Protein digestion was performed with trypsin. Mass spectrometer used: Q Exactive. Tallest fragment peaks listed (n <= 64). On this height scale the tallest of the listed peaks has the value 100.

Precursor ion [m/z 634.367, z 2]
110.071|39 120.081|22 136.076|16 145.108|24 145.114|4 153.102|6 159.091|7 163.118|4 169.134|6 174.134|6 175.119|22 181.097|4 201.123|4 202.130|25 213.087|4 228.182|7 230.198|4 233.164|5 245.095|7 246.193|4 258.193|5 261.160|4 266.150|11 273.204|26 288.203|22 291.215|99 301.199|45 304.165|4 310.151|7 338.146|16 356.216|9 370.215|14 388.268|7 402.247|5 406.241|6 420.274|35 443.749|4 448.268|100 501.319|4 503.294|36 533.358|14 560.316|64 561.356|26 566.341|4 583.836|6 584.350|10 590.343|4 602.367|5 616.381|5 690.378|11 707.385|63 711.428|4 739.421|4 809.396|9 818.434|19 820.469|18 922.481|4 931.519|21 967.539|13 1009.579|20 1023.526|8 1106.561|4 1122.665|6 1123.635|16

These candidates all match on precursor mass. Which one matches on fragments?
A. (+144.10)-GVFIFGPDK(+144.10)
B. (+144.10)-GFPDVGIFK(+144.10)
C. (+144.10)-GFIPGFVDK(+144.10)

The answer is A, (+144.10)-GVFIFGPDK(+144.10).

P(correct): 99%
Fragment assignments:
448.268	b3
291.215	y1
560.316	y4
707.385	y5
301.199	b2
503.294	y3
420.274	a3
561.356	b4
273.204	a2
202.130	b1
145.108	intact tag
120.081	immonium F
820.469	y6
533.358	a4
967.539	y7
174.134	a1
406.241	y2
233.164	int. FI-CO
261.160	int. FI
213.087	int. PD